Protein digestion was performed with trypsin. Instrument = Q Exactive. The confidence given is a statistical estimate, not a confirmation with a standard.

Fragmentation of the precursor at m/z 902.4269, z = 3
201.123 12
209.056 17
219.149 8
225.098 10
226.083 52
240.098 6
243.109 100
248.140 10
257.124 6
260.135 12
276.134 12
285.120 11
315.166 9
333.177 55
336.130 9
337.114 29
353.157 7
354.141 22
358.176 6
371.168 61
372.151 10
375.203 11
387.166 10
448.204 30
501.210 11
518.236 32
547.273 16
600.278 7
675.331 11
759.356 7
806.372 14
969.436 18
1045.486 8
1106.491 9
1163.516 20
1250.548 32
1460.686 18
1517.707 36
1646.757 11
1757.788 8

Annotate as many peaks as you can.
243.109 = b2, 371.168 = b3, 333.177 = y3, 226.083 = b2-NH3, 1517.707 = y14, 518.236 = b4, 1250.548 = y11, 448.204 = y4, 354.141 = b3-NH3, 1163.516 = y10, 1460.686 = y13, 969.436 = y8, 547.273 = y5, 806.372 = y7, 276.134 = int. QF, 201.123 = int. SL, 501.210 = b4-NH3, 1646.757 = y15, 675.331 = y6, 375.203 = int. QFV, 225.098 = b2-H2O, 372.151 = int. NQE, 248.140 = int. QF-CO, 1106.491 = y9, 315.166 = y3-H2O, 1757.788 = y16-NH3, 600.278 = b5-NH3, 759.356 = y14++, 353.157 = b3-H2O, 257.124 = int. QQ

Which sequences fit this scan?
1) NQQFVSLNQEGPISGHYMQVDGEK (confidence 0.99)